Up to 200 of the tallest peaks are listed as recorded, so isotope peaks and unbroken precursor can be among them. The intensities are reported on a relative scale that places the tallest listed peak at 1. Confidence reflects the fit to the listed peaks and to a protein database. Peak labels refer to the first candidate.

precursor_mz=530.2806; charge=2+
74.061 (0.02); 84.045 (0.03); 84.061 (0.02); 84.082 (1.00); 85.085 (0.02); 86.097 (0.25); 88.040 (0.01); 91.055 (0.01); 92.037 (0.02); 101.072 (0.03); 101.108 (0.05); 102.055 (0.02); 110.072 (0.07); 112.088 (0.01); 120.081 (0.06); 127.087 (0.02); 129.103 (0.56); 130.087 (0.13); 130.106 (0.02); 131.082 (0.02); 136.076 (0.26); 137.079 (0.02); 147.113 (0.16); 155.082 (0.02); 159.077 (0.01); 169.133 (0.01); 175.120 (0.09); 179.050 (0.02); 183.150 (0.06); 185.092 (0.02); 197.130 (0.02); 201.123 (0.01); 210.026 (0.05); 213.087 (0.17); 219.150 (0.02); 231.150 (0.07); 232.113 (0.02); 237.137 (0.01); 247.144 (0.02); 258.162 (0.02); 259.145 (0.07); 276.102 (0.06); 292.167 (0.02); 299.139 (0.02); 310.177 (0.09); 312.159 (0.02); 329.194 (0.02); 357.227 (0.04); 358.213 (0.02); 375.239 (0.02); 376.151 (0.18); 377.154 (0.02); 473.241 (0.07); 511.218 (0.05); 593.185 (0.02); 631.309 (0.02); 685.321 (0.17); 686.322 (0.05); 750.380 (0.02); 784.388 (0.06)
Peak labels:
- K-NH3 immonium, 84.082
- K-NH3 immonium 13C, 85.085
- D immonium, 88.040
- a1+, 101.108
- F immonium, 120.081
- y1-H2O+, 129.103
- y1-NH3+, 130.087
- y1-H2O+ 13C, 130.106
- Y immonium, 136.076
- Y immonium 13C, 137.079
- y1+, 147.113
- b2-H2O+, 258.162
- b2-NH3+, 259.145
- y2-H2O+, 292.167
- y2+, 310.177
- b3-H2O+, 357.227
- b3-NH3+, 358.213
- b3+, 375.239
- PDY internal, 376.151
- PDY internal 13C, 377.154
- y3+, 473.241
- y5+, 685.321
- y5+ 13C, 686.322
- b6+, 750.380
- y6+, 784.388
Top candidate: KFVPDYYK, 99%
Mods: none
Elemental formula: C53H74N10O13
Theoretical neutral mass: 1058.5437 Da
Mass error: +2.8 ppm
Bonds covered: 5 of 7
Precursor neutral mass: 1058.547 Da

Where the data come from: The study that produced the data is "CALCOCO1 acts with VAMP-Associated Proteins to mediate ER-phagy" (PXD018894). The sample under study is from Homo sapiens. Sample details: strain: Flp-In T-REx HEK293; material: cell lysate; genotype: stable expression of EGFP-CALCOCO1; treatment: bait: EGFP-CALCOCO1; extract: GFP immunoprecipitate. The proteins were cleaved with trypsin. Tandem mass spectra were obtained on Q Exactive by means of HCD fragmentation.